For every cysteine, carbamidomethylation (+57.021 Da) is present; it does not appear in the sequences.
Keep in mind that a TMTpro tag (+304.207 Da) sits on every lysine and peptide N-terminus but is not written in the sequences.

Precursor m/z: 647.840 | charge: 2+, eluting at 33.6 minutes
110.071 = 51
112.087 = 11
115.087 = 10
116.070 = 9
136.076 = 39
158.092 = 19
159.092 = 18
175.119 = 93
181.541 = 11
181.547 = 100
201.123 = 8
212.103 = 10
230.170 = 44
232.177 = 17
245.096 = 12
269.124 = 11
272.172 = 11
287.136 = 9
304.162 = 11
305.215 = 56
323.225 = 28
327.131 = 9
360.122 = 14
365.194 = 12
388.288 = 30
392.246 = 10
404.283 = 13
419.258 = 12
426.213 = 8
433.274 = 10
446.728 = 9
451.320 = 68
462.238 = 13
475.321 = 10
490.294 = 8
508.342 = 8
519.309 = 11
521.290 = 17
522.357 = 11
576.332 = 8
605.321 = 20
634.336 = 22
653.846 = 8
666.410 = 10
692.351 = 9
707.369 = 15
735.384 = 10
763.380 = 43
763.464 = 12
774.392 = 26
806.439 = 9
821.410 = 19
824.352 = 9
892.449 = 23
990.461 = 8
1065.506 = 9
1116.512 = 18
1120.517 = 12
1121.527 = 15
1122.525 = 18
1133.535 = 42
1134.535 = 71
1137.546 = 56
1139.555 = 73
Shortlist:
  SEWNAVER: 0.99
Modified residues: only the fixed ones
Formula: C50[13C]7H88N14[15N]2O18
Matched intensity: 23%
Cleavages seen: 7 of 7
Measured neutral mass: 1293.665 Da
Assignments: 175.119 y1, 304.162 y2, 774.392 y6, 392.246 b1, 521.290 b2, 707.369 b3, 821.410 b4, 892.449 b5, 158.092 y1-NH3, 287.136 y2-NH3, 112.087 Imm-R-NH3, 159.092 Imm-W, 305.215 tag ion

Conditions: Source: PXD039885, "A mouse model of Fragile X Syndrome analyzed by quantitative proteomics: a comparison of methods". Source organism: Mus musculus. Sample details: material: cerebellum; tmt mix: wild type and Fmr1 knockout. Peptides were generated by digestion with trypsin. Setup: Orbitrap Eclipse, HCD.